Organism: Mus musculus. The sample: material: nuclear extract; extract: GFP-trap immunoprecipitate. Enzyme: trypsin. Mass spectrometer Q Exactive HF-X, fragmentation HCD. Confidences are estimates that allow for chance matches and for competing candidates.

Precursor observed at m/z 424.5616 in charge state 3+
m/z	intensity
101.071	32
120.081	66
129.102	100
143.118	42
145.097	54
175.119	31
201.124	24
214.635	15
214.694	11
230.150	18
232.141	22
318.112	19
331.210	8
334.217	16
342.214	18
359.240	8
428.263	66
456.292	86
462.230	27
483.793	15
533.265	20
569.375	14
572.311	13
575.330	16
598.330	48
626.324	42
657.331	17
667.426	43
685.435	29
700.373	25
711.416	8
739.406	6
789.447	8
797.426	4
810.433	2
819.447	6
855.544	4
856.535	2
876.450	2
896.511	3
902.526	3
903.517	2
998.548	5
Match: GRSPLDLATEGR
How sure: 90%
Modifications: none; Formula: C52H90N18O19; Precursor error: +0.0 ppm; Backbone bonds with an ion: 5 of 11
Ion assignments: 626.324 b6, 175.119 y1, 462.230 y4, 232.141 y2, 533.265 y5, 739.406 b7, 810.433 b8
Likely co-fragmented peptide: VLRDNIQGITKPAIR, 4+, precursor 424.26. Ions: 359.240 y3, 456.292 y4, 598.330 b5, 685.435 y6, 711.416 b6, 855.544 y8